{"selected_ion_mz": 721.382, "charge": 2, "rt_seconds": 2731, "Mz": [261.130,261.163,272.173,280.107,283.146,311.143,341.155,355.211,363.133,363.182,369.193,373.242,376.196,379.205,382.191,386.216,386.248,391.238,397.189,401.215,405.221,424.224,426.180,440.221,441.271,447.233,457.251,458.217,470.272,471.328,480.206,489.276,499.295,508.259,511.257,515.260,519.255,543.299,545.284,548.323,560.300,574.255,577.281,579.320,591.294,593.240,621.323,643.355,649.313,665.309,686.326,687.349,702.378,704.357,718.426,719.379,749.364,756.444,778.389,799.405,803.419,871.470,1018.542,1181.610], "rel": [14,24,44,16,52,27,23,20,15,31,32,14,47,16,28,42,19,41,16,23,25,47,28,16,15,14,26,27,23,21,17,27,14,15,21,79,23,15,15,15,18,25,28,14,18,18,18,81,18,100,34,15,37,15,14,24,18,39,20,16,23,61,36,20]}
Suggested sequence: LFYFDLKENPR
Assignment confidence: 0.99
Modified residues: none
Elemental formula: C69H100N16O18
Theoretical neutral mass: 1440.7402 Da
Intensity explained: 35%
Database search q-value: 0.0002
From protein: Predicted protein (LOC123443424, F2D294)
Location: 49-59
Protein's organism: Hordeum vulgare
Neutral mass: 1440.749 Da
Residues whose order the peaks leave open: L1-F2, P10-R11
Fragment annotation: b2 261.163; y2 272.173; y3-NH3 369.193; y3 386.216; b3 424.224; y4 515.260; b9-NH3++ 577.281; y9++ 591.294; y5 643.355; b5 686.326; y6 756.444; b6 799.405; y7 871.470; y8 1018.542; y9 1181.610

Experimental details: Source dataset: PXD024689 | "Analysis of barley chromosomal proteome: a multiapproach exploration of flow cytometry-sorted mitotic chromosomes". Species sampled: Hordeum vulgare. The digesting enzyme was trypsin. Spectra from maXis.